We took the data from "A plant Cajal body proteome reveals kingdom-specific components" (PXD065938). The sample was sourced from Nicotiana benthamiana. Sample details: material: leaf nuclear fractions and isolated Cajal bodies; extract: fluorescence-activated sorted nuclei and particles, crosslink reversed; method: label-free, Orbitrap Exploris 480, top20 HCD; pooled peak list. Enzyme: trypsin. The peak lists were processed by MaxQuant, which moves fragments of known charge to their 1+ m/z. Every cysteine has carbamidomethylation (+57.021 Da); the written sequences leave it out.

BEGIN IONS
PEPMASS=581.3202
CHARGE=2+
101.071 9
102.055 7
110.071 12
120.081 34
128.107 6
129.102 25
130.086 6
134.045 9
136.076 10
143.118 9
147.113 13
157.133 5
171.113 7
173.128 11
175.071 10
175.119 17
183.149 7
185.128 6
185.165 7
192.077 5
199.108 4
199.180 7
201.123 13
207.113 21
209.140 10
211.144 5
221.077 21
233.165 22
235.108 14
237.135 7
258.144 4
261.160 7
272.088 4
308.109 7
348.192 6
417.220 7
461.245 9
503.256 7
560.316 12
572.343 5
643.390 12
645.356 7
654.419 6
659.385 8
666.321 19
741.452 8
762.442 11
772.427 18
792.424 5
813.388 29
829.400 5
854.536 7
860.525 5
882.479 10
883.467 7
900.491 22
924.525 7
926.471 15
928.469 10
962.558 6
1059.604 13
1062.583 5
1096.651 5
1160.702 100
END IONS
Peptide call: LKLEGLSLSSD
Probability: 80%
Precursor neutral mass: 1160.626 Da
What each peak is: y(1) +D (134.045) | y(2) +S (221.077) | y(3) +S (308.109) | b(6) (654.419) | b(7) +S (741.452) | b(8) +L (854.536) | E immonium (102.055)